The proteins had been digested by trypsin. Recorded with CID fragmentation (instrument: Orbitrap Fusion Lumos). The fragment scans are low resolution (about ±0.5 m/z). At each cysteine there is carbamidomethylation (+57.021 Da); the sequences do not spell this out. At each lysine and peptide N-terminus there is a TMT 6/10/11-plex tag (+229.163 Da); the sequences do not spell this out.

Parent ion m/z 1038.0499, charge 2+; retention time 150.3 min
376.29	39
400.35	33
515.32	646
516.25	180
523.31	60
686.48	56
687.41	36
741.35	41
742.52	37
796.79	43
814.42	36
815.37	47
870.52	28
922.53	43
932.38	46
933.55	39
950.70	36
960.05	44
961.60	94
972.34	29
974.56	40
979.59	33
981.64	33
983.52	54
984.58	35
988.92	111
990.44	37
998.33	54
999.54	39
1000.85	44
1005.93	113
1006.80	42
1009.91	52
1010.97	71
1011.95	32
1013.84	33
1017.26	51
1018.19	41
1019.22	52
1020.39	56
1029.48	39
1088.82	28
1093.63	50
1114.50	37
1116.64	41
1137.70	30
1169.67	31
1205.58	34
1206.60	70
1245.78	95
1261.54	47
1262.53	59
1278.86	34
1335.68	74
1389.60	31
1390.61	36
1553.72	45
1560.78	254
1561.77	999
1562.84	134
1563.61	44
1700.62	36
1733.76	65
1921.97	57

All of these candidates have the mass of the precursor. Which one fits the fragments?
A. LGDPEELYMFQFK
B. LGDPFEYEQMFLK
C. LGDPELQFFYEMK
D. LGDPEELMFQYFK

Option D, LGDPEELMFQYFK.

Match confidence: 0.99
Ions assigned: y1 376.29 | b2 400.35 | b3 515.32 | b3+i 516.25 | y2 523.31 | y3 686.48 | b5 741.35 | y4 814.42 | b6 870.52 | y5 961.60 | b7 983.52 | b7+i 984.58 | b8 1114.50 | y7 1205.58 | b9 1261.54 | b10 1389.60 | y10 1560.78